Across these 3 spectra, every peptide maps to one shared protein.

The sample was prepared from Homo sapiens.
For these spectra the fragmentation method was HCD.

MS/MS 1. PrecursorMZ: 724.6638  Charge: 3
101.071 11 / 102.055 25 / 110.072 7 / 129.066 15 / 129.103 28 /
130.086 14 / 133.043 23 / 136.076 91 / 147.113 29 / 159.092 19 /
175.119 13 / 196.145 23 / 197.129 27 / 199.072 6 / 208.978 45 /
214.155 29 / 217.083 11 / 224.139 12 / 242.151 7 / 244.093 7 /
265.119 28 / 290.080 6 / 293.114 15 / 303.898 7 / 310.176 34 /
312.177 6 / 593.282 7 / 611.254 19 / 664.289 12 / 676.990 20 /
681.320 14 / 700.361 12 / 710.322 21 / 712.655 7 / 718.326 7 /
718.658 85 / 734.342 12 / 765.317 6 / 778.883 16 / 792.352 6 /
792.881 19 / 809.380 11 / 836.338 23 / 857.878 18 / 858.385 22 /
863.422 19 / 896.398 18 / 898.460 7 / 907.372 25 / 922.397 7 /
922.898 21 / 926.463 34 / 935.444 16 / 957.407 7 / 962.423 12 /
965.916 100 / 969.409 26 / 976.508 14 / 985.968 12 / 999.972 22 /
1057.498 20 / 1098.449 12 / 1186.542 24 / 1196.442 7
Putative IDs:
#1 QLSELRSEMEC[Carbamidomethyl]QNQEYK (confidence 0.99)
Labelled peaks: {"101.071": "a1", "102.055": "Imm-E", "129.103": "y1-H2O", "130.086": "y1-NH3", "133.043": "Imm-C(cam)", "136.076": "Imm-Y", "147.113": "y1", "199.072": "internal SE-H2O", "214.155": "a2", "217.083": "internal SE", "224.139": "b2-H2O", "242.151": "b2", "265.119": "internal EY-CO", "290.080": "internal EC[Carbamidomethyl]", "293.114": "internal EY", "310.176": "y2", "593.282": "b10-H2O++", "664.289": "y5-NH3", "681.320": "y5", "718.658": "precursor-H2O+++", "792.352": "y6-NH3", "809.380": "y6", "857.878": "y13++", "858.385": "b14-H2O++", "922.397": "y14++", "922.898": "b15-H2O++", "926.463": "b8-NH3", "957.407": "y15-NH3++", "965.916": "y15++", "969.409": "y7", "1057.498": "b9-NH3", "1098.449": "y8", "1186.542": "b10-NH3"}

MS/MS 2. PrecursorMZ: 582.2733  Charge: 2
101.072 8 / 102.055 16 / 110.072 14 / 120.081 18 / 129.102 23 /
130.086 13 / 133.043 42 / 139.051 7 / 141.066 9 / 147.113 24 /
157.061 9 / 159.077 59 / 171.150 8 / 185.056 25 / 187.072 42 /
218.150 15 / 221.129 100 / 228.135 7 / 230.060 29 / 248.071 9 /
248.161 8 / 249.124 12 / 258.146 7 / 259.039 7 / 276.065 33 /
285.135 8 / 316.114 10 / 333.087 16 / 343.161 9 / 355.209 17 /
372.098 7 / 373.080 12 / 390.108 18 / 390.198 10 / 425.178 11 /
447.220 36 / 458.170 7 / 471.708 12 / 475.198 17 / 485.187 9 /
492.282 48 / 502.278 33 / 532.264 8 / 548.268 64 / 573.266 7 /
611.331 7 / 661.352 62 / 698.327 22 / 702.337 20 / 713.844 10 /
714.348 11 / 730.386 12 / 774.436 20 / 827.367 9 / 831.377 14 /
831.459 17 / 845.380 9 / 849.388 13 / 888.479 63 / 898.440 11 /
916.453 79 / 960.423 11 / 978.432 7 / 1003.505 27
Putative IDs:
#1 C[Carbamidomethyl]DGGLLTGNEK (confidence 0.99)
Labelled peaks: {"102.055": "Imm-E", "129.102": "y1-H2O", "130.086": "y1-NH3", "133.043": "a1", "147.113": "y1", "228.135": "internal GGL", "248.071": "a2", "258.146": "y2-H2O", "276.065": "b2", "333.087": "b3", "343.161": "internal DGGL", "372.098": "b4-H2O", "390.108": "b4", "390.198": "y3", "447.220": "y4", "485.187": "b5-H2O", "548.268": "y5", "573.266": "precursor-H2O++", "661.352": "y6", "774.436": "y7", "831.459": "y8", "888.479": "y9", "1003.505": "y10"}

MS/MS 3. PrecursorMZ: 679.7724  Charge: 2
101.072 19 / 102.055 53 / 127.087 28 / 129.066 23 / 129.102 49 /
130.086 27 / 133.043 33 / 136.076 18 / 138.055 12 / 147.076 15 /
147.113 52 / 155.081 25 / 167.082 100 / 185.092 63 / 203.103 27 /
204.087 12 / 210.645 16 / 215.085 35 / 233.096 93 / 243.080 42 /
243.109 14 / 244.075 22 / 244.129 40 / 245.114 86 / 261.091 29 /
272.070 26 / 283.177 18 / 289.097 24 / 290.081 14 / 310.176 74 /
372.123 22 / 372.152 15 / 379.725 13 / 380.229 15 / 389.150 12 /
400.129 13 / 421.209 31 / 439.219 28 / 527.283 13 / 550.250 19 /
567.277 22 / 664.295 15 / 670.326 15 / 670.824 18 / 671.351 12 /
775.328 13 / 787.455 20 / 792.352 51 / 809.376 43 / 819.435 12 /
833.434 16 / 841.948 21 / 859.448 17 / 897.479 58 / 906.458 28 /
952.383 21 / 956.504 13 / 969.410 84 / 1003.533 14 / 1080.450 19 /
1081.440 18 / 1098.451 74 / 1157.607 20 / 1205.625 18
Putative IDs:
#1 EMEC[Carbamidomethyl]QNQEYK (confidence 0.99)
Labelled peaks: {"101.072": "Imm-Q", "102.055": "a1", "129.102": "y1-H2O", "130.086": "y1-NH3", "133.043": "Imm-C(cam)", "136.076": "Imm-Y", "147.113": "y1", "233.096": "a2", "243.080": "b2-H2O", "243.109": "internal QN", "261.091": "b2", "272.070": "internal EC[Carbamidomethyl]-H2O", "289.097": "internal C[Carbamidomethyl]Q", "290.081": "internal EC[Carbamidomethyl]", "310.176": "y2", "372.123": "b3-H2O", "372.152": "internal NQE", "421.209": "y3-H2O", "439.219": "y3", "550.250": "y4-NH3", "567.277": "y4", "664.295": "y5-NH3", "792.352": "y6-NH3", "809.376": "y6", "952.383": "y7-NH3", "969.410": "y7", "1080.450": "y8-H2O", "1098.451": "y8"}

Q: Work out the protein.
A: Keratin, type I cytoskeletal 13 (KRT13, P13646).

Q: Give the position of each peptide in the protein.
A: CDGGLLTGNEK (95-105), QLSELRSEMECQNQEYK (373-389), EMECQNQEYK (380-389).

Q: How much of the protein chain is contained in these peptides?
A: Coverage 6% (28/458 residues).